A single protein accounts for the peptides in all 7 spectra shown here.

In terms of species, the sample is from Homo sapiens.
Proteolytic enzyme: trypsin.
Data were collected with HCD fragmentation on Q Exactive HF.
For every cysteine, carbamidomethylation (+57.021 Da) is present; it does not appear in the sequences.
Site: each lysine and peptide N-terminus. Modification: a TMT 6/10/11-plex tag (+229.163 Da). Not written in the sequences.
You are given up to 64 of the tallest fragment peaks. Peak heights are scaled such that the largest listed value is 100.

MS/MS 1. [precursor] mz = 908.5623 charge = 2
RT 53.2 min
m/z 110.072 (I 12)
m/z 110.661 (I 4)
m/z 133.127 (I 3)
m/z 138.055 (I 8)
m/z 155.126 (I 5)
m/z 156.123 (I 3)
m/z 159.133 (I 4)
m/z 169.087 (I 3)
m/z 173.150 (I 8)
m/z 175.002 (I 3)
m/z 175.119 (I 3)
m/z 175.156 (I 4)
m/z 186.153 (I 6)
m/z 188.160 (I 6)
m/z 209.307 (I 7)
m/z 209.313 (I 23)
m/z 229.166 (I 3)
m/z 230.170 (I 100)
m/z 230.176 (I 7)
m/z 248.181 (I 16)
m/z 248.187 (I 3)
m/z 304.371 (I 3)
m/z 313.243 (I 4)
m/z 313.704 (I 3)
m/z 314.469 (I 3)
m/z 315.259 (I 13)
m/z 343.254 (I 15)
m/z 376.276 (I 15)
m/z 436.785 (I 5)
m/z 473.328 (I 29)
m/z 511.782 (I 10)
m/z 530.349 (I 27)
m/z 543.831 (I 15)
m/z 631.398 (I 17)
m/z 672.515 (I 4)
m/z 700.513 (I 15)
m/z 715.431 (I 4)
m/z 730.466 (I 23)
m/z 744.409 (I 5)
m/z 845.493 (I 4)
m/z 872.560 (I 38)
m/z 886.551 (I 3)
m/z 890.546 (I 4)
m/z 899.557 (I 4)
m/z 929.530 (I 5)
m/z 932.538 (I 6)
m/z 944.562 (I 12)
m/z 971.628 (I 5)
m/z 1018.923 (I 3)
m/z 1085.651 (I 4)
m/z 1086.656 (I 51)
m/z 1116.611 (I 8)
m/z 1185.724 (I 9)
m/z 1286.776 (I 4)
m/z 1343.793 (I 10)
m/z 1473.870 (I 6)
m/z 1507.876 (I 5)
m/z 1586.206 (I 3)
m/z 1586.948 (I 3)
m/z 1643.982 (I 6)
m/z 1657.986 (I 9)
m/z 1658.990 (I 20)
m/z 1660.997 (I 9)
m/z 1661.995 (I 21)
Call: IKGDVDVTGPK
Chance of being right: 0.99
Explained peaks:
intact tag 230.170
a1 315.259
b1 343.254
y1 376.276
y2 473.328
y3 530.349
b6++ 543.831
y4 631.398
a2 672.515
b2 700.513
y5 730.466
y6 845.493
b4 872.560
precursor-H2O++ 899.557
y7 944.562
b5 971.628
b6 1086.656
y9 1116.611
b7 1185.724
b8 1286.776
b9 1343.793
y10 1473.870

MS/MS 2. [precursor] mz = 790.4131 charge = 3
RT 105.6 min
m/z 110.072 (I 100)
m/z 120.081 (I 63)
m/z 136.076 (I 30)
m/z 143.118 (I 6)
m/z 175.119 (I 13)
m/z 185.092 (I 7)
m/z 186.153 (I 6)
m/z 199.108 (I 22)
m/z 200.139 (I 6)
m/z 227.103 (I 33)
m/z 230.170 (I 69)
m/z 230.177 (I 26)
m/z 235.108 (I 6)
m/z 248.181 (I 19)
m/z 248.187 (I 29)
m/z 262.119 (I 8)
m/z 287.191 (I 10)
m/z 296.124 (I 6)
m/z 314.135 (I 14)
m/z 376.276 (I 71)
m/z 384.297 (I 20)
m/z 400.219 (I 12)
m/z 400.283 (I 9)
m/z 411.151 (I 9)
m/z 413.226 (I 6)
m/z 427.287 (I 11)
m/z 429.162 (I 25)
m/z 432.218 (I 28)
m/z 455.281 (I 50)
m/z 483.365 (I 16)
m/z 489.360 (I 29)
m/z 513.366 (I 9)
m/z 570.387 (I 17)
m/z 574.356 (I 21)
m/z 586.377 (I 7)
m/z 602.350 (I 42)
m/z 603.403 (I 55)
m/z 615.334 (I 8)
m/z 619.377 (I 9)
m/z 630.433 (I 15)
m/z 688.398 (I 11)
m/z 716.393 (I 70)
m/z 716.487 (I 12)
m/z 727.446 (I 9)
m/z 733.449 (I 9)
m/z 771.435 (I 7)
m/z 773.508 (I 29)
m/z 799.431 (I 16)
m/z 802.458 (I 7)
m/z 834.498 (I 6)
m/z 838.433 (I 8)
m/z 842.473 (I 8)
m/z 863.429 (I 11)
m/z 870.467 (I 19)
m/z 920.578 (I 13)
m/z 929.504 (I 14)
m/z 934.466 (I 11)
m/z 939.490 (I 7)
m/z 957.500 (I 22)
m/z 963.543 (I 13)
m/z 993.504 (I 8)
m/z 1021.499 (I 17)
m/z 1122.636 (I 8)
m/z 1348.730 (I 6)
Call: GPAFNM(+15.99)ASPESDFGINLK
Chance of being right: 0.99
Explained peaks:
imm(F) 120.081
internal-SP 185.092
internal-PE-CO 199.108
internal-PE 227.103
intact tag 230.170
internal-FN 262.119
b1 287.191
internal-SPE-H2O 296.124
internal-SPE 314.135
y1 376.276
a3 427.287
internal-PESD 429.162
b3 455.281
y2 489.360
a4 574.356
y3-NH3 586.377
b4 602.350
y3 603.403
a5 688.398
b5 716.393
y4 716.487
y5 773.508
b6-CH4SO 799.431
b6 863.429
b7-CH4SO 870.467
y6 920.578
b7 934.466
b8-CH4SO 957.500
y16++ 993.504
b8 1021.499
y8 1122.636
y10 1348.730

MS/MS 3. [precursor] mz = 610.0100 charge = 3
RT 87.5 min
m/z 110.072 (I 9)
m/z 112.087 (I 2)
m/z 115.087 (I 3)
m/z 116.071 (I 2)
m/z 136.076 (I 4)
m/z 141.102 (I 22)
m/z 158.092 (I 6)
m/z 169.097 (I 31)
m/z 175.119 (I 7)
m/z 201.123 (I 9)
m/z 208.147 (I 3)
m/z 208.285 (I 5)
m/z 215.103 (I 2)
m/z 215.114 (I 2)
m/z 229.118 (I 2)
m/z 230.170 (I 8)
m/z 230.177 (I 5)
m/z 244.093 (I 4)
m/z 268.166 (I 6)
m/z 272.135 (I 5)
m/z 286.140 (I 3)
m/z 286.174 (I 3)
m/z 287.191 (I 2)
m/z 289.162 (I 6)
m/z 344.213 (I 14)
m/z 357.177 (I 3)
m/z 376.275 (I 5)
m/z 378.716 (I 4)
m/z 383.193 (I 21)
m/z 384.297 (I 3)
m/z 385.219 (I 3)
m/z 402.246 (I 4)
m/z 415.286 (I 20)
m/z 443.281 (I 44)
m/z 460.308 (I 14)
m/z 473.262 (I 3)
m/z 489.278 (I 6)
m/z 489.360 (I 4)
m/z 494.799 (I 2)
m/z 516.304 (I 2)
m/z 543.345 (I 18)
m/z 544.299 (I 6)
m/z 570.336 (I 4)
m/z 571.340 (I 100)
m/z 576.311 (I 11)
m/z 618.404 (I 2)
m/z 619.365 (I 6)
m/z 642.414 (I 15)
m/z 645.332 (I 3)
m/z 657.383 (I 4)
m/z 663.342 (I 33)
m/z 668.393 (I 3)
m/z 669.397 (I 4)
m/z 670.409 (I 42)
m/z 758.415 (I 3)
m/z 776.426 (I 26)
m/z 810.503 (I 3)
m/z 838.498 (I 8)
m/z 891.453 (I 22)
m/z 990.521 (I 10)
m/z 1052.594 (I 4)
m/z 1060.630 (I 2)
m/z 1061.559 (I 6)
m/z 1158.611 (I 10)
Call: GGVQVPAVDISSSLGGR
Chance of being right: 0.99
Explained peaks:
imm(R-NH3) 112.087
internal-PA-CO 141.102
y1-NH3 158.092
internal-PA 169.097
y1 175.119
internal-IS 201.123
internal-VD 215.103
y2-NH3 215.114
internal-DI 229.118
intact tag 230.170
internal-VPA 268.166
y3-NH3 272.135
internal-AVD 286.140
b1 287.191
y3 289.162
b2 344.213
internal-PAVD 383.193
y4-NH3 385.219
y4 402.246
a3 415.286
b3 443.281
y5 489.278
a4 543.345
b4 571.340
y6 576.311
a5 642.414
y7-H2O 645.332
y7 663.342
b5 670.409
y8-H2O 758.415
y8 776.426
a7 810.503
b7 838.498
y9 891.453
y10 990.521
b9 1052.594
y11 1061.559
y12 1158.611

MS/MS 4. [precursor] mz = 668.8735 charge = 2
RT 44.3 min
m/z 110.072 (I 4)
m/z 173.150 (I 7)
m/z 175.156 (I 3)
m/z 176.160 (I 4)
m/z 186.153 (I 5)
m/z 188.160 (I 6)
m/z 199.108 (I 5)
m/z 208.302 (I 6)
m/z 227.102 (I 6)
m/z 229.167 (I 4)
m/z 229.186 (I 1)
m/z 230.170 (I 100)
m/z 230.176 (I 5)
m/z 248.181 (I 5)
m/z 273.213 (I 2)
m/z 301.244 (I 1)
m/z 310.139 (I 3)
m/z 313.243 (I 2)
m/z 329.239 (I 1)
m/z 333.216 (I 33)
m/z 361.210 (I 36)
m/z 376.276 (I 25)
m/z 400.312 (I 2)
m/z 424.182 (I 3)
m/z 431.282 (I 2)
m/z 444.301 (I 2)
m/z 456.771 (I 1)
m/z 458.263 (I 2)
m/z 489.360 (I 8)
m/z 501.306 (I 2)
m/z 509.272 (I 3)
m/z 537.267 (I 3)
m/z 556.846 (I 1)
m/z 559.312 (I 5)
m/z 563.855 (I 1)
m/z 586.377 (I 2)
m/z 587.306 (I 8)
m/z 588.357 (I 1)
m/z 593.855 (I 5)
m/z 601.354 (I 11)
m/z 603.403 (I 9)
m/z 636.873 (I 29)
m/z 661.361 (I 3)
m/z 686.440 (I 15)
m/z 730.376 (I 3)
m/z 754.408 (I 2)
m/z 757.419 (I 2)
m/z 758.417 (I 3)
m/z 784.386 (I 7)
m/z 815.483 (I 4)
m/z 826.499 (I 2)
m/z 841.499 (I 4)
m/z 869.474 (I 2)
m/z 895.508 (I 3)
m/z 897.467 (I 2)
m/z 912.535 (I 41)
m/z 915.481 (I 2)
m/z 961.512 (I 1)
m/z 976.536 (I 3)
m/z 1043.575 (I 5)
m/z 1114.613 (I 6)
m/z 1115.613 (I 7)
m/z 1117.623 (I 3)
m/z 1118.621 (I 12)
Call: MPEM(+15.99)NIK
Chance of being right: 0.99
Explained peaks:
intact tag 230.170
a1 333.216
b1 361.210
y1 376.276
b2 458.263
y2 489.360
a3 559.312
y3-NH3 586.377
b3 587.306
y3 603.403
precursor-CH4SO++ 636.873
y4-CH4SO 686.440
b5-CH4SO 784.386
y5-CH4SO 815.483
b6-CH4SO 897.467
y6-CH4SO 912.535
y6 976.536

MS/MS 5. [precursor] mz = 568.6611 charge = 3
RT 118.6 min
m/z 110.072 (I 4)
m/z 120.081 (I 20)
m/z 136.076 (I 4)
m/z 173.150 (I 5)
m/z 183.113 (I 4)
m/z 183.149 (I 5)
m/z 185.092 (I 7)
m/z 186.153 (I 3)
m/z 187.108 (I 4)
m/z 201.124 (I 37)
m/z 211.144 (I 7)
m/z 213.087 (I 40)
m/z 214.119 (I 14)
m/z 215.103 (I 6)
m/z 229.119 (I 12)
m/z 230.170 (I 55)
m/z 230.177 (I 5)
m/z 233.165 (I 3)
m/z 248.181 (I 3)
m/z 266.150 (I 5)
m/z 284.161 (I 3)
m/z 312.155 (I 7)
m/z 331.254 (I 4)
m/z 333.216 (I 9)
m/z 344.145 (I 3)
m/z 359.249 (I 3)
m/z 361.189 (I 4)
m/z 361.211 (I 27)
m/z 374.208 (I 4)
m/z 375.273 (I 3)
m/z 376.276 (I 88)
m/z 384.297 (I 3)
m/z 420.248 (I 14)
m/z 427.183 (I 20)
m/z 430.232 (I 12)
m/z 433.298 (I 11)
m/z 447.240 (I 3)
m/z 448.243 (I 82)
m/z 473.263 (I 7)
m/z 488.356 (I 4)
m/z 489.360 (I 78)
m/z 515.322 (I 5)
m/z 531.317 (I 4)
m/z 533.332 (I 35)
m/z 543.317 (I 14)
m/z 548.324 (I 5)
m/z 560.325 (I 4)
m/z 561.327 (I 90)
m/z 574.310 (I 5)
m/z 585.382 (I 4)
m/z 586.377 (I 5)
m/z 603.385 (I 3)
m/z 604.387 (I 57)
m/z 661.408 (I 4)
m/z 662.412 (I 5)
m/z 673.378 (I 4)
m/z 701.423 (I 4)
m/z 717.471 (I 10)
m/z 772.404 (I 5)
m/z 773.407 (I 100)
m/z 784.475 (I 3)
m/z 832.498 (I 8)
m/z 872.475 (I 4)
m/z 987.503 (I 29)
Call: MSLPDVDLDLK
Chance of being right: 0.99
Explained peaks:
internal-SL-H2O 183.113
internal-LP-CO 183.149
internal-PD-CO 185.092
internal-DV-CO 187.108
internal-SL 201.124
internal-LP 211.144
internal-PD 213.087
internal-DV 215.103
internal-DL 229.119
intact tag 230.170
internal-PDV 312.155
a1 333.216
internal-DLD 344.145
y1-NH3 359.249
b1 361.211
y1 376.276
a2 420.248
internal-PDVD 427.183
b2-H2O 430.232
b2 448.243
y2 489.360
a3 533.332
b3-H2O 543.317
b3 561.327
y3-H2O 586.377
y3 604.387
y4 717.471
b5 773.407
y5 832.498
b6 872.475
b7 987.503

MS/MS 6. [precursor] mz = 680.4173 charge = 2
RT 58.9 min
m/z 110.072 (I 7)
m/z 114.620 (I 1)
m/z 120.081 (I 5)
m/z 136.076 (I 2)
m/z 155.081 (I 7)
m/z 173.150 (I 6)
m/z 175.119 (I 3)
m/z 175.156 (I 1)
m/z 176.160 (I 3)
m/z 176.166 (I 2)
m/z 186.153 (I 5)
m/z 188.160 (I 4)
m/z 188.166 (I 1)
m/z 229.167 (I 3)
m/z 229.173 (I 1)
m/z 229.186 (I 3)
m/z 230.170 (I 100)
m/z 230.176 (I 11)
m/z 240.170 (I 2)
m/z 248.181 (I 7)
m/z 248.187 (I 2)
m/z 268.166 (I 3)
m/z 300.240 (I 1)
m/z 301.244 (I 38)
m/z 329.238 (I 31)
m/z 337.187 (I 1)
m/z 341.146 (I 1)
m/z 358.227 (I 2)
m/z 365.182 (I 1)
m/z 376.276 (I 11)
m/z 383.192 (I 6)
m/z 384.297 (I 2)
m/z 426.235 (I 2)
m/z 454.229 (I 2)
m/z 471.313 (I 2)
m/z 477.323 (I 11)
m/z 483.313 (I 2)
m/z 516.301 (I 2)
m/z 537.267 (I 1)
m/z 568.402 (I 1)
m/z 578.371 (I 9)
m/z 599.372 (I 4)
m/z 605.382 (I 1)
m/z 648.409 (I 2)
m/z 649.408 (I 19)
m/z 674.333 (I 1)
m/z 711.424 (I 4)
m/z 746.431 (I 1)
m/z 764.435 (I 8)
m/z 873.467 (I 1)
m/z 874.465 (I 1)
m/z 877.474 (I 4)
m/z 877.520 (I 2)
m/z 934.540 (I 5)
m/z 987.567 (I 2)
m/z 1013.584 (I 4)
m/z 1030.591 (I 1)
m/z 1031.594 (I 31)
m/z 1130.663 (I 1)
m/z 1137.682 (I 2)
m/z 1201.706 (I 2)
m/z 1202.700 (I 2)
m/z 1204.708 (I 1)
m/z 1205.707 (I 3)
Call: VPGIDATTK
Chance of being right: 0.99
Explained peaks:
internal-PG 155.081
intact tag 230.170
internal-PGI 268.166
a1 301.244
b1 329.238
y1 376.276
internal-PGID 383.192
internal-PGIDA 454.229
y2 477.323
b3 483.313
y8++ 516.301
y3 578.371
y4 649.408
b5 711.424
y5-H2O 746.431
y5 764.435
y6 877.520
y7 934.540
y8-H2O 1013.584
y8 1031.594

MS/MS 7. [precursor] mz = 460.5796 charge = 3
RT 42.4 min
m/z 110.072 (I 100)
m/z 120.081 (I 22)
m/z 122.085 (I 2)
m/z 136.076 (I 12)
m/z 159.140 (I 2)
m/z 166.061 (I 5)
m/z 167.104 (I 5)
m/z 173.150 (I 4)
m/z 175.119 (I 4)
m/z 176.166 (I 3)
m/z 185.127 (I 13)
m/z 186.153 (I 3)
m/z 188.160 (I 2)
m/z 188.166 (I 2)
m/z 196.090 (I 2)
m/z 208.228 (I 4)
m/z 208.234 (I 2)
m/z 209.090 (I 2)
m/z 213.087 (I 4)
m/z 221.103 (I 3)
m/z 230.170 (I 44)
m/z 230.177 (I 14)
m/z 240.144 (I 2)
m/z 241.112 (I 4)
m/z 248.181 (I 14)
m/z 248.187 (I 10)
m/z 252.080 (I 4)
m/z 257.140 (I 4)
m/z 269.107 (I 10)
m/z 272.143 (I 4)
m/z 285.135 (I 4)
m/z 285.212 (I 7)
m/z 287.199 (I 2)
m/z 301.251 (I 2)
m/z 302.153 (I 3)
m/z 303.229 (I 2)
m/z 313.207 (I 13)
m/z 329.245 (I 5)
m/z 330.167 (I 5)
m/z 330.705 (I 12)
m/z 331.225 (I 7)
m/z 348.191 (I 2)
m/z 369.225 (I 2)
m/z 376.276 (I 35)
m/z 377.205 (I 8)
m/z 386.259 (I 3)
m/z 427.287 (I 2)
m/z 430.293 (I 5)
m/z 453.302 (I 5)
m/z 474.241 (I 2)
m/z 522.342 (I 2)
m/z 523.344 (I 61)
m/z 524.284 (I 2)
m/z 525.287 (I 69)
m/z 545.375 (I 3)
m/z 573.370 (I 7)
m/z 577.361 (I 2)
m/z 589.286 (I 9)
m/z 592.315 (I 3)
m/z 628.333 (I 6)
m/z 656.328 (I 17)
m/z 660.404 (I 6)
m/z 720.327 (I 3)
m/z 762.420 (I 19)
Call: M(+15.99)PDMHFK
Chance of being right: 0.99
Explained peaks:
imm(H) 110.072
imm(F) 120.081
intact tag 230.170
y3++ 330.705
y1 376.276
b1 377.205
y2 523.344
b3-CH4SO 525.287
b3 589.286
b4-CH4SO 656.328
y3 660.404
b4 720.327

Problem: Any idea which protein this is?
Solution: Neuroblast differentiation-associated protein AHNAK (AHNAK, Q09666).